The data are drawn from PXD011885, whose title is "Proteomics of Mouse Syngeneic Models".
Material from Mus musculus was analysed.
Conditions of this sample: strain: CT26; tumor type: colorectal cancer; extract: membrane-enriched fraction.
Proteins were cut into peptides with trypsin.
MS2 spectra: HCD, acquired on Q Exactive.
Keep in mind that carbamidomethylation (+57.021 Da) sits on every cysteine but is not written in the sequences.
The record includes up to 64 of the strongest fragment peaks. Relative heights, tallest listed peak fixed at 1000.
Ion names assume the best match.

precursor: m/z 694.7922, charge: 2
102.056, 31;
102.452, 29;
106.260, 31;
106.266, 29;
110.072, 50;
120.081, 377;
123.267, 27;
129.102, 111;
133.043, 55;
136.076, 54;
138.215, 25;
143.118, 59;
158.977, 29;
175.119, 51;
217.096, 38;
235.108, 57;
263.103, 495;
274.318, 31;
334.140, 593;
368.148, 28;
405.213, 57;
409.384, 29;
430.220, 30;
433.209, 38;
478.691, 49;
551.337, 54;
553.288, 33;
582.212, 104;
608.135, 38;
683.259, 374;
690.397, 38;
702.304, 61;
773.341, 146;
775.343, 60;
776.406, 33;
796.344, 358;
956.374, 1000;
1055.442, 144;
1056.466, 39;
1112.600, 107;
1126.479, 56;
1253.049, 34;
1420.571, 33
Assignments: y(1) +R = 175.119, y(4) +CCS = 582.212, y(5) +T = 683.259, y(6) +L = 796.344, y(7) +C = 956.374, y(7)²⁺ = 478.691, y(8) +V = 1055.442, y(9) +A = 1126.479, b(2) +FD = 263.103, b(3) +A = 334.140, b(4) +V = 433.209, a(2) = 235.108, a(4) = 405.213, imm. F = 120.081, imm. C(cam) = 133.043
Top candidate: FDAVCLTCCSR (0.99)
Elemental formula: C55H89N17O19S3
Mass error: +1.1 ppm
Matched intensity: 74%
Bond coverage: 7 of 10
Protein match: SUMO-activating enzyme subunit 1 (Sae1, Q9R1T2)
Organism: Mus musculus
Residues whose order the peaks leave open: F1-D2, C8-S10